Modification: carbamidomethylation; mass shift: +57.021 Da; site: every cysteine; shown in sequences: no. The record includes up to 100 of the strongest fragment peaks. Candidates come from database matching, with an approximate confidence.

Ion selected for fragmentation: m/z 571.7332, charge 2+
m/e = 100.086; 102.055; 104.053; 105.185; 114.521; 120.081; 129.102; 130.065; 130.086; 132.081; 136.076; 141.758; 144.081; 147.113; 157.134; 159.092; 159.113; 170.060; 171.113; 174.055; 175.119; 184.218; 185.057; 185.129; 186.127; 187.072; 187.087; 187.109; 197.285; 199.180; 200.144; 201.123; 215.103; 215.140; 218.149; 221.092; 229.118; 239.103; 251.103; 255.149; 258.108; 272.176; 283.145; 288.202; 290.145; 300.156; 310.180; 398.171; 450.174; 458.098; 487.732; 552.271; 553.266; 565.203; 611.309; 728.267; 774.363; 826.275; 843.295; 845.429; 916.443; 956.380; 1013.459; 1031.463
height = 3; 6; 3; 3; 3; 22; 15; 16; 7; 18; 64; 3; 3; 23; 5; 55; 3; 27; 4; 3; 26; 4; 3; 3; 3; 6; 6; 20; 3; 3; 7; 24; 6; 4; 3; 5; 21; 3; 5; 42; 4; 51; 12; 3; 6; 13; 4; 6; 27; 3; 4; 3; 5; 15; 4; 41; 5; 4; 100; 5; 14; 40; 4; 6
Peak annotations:
175.119	y1
290.145	y2
450.174	y3
565.203	y4
728.267	y5
843.295	y6
956.380	y7
826.275	y6-NH3
272.176	a2
201.123	LD-CO internal
229.118	LD internal
136.076	immonium Y
159.092	immonium W
Match: WLDYDCDR
Conf.: very strong, 99%
PTMs: only the fixed ones; Chemical formula: C49H67N13O17S; Matched intensity: 55%; Measured neutral mass: 1141.452 Da

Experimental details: organism=Homo sapiens. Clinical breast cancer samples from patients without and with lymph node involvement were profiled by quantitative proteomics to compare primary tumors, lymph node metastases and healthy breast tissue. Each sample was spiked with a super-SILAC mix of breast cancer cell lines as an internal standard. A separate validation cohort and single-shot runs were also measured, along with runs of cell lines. How were the ions fragmented? By HCD.